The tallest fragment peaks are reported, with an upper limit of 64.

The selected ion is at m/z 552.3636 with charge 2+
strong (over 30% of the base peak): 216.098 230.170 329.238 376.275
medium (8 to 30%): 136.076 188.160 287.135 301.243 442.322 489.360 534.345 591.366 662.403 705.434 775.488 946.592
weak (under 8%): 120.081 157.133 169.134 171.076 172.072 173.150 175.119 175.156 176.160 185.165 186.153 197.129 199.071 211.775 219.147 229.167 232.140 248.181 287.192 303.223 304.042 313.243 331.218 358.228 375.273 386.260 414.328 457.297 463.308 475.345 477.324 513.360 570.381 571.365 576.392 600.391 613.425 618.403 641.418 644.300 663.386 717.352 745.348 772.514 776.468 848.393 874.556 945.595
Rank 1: [TMT6plex]-VIAGASK[TMT6plex] (very high, 99%)
Mods: a TMT 6/10/11-plex tag on the N-terminus and a TMT 6/10/11-plex tag on K7 | Chemical formula: C44[13C]8H92N10[15N]2O13 | Error: +1.0 ppm | From protein: Thyroid hormone receptor-associated protein 3 (Thrap3, Q569Z6) | Residues: 453-459 | Order not fixed by the main ion series: none
Labelled peaks:
216.10  int(GAS)
230.17  intact tag
287.14  int(AGAS)
301.24  a1
329.24  b1
376.28  y1
414.33  a2
442.32  b2
463.31  y2
513.36  b3
534.35  y3
570.38  b4
591.37  y4
613.43  a5
641.42  b5
662.40  y5
775.49  y6

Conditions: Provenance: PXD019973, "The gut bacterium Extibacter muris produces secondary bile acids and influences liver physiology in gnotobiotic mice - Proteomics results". The specimen is from Mus musculus. Sample details: material: liver. The peptides come from proteins digested with trypsin. The data come from Q Exactive HF.